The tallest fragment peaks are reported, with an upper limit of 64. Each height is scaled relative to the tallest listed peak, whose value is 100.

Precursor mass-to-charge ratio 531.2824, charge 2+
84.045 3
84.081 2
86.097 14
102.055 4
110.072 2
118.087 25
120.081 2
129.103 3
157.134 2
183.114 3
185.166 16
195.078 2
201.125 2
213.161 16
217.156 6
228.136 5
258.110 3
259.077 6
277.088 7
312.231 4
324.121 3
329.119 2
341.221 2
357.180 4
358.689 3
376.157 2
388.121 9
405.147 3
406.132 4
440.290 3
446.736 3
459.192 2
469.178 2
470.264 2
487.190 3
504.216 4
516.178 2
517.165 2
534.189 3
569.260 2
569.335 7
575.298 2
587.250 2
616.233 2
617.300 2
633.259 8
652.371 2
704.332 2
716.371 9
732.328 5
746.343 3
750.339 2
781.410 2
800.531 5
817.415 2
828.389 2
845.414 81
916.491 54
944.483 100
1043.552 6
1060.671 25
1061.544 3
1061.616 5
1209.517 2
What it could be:
#1 VLVQEM(+15.99)EVV: 99%
Protein match: Cell division cycle 5-like protein (CDC5L, Q99459)
Protein's organism: Homo sapiens
Order not fixed by the main ion series: V1-L2
Fragment annotation: y1 118.087; y2 217.156; y6 750.339; b2 213.161; b3 312.231; b4 440.290; b5 569.335; b6 716.371; b7 845.414; b8 944.483; y6-18 732.328; b6-64 652.371; b7-64 781.410; b7-17 828.389; a2 185.166; a7 817.415; a8 916.491; VQ internal 228.136; QE internal 258.110; EM(+15.99)-18 internal 259.077; EM(+15.99) internal 277.088; LVQ internal 341.221; VQE internal 357.180; M(+15.99)EV internal 376.157; EM(+15.99)E-18 internal 388.121; QEM(+15.99) internal 405.147; EM(+15.99)E internal 406.132; LVQE internal 470.264; VQEM(+15.99) internal 504.216; QEM(+15.99)E internal 534.189; imm. E-18 84.045; imm. L/I 86.097; imm. E 102.055

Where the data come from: The origin of the sample is Homo sapiens. Experimental condition: run type: fraction series; strain: SK-N-MC expressing HLA-A*02:01; material: cells; health: Ewing sarcoma; treatment: untreated; extract: HLA class I peptides (bb7.2 immunoprecipitation); fraction: 3. Enzyme field: none; sample not digested. The mass spectrometer used for acquisition was Orbitrap Fusion.